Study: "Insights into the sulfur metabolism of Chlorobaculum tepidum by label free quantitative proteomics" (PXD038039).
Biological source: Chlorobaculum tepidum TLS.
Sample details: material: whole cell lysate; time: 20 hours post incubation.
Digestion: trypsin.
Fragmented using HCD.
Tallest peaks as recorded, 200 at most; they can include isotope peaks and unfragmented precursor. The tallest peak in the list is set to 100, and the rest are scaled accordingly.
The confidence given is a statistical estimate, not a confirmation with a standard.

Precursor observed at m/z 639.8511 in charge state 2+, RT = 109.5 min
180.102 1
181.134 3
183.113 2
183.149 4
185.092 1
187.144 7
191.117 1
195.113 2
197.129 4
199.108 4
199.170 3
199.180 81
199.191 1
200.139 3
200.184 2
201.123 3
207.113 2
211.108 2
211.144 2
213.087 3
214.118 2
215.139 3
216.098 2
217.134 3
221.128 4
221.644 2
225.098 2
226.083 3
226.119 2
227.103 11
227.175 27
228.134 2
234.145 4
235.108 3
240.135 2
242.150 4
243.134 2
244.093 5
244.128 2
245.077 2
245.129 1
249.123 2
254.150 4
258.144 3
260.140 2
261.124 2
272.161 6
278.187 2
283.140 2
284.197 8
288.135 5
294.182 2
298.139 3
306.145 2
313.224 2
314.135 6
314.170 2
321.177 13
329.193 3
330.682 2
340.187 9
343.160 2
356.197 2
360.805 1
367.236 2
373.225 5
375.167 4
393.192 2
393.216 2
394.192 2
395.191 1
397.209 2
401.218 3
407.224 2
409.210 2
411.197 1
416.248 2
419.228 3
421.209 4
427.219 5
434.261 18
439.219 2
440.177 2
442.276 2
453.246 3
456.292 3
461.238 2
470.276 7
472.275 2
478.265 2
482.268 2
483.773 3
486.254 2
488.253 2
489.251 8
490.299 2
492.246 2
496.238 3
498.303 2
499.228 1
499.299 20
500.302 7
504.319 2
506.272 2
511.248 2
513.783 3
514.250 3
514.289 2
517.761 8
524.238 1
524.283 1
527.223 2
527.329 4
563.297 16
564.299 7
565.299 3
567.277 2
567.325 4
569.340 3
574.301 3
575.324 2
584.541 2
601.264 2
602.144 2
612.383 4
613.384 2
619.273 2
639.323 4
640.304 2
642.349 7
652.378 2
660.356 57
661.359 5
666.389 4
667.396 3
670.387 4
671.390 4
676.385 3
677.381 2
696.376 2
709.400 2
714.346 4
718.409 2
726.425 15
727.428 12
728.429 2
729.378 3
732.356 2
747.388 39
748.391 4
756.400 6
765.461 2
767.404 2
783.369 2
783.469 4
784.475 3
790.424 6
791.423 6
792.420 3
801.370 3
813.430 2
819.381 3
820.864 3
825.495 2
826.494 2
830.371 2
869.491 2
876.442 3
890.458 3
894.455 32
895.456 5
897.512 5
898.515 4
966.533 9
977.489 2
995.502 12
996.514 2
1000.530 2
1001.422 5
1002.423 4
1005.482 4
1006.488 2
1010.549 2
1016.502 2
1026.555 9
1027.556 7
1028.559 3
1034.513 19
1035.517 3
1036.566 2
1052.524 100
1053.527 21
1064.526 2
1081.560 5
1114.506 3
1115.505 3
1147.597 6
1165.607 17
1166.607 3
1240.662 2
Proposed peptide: ILGTFSPELSSK (confidence 0.99)
Chemical formula: C58H95N13O19
Theoretical neutral mass: 1277.6867 Da
Matched intensity: 59%
Bond coverage: 10 of 11
Protein match: NADH:ubiquinone reductase (non-electrogenic) (ndh, Q8KFF8)
Protein positions: 205-216
Protein's organism: Chlorobaculum tepidum
Measured neutral mass: 1277.688 Da
Order taken from the database: S11-K12
Interpreted peaks: 183.11 internal LS-H2O, 185.09 internal SP, 199.11 internal PE-CO, 199.18 a2, 200.18 a2 isotope, 201.12 internal LS, 207.11 internal FS-CO, 215.14 internal EL-CO, 221.13 internal TF-CO, 227.10 internal PE, 227.18 b2, 234.15 y2, 235.11 internal FS, 243.13 internal EL, 249.12 internal TF, 254.15 internal LGT-H2O, 272.16 internal LGT, 284.20 b3, 288.14 internal GTF-H2O, 306.15 internal GTF, 314.14 internal SPE, 321.18 y3, 330.68 y6++, 340.19 internal PEL, 367.24 b4-H2O, 416.25 y4-H2O, 419.23 internal LGTF, 427.22 internal SPEL, 434.26 y4, 439.22 y8-NH3++, 489.25 y9-H2O++, 514.25 internal PELSS, 517.76 y10-H2O++, 563.30 y5, 564.30 y5 isotope, 565.30 y5 2nd isotope, 574.30 y11-H2O++, 642.35 y6-H2O, 660.36 y6, 661.36 y6 isotope, 729.38 y7-H2O, 747.39 y7, 748.39 y7 isotope, 876.44 y8-H2O, 894.46 y8, 895.46 y8 isotope, 977.49 y9-H2O, 995.50 y9, 996.51 y9 isotope, 1034.51 y10-H2O, 1035.52 y10-H2O isotope, 1052.52 y10, 1053.53 y10 isotope, 1147.60 y11-H2O, 1165.61 y11, 1166.61 y11 isotope
Apparently also in the isolation window: KLAGQATINEVNIGIAM[Oxidation]R (3+, m/z 639.02): 313.22 b3, 393.19 y3, 498.30 b5, 506.27 y4, 569.34 b6, 670.39 b7, 676.39 y6, 783.47 b8, 790.42 y7, 897.51 b9, 1026.56 b10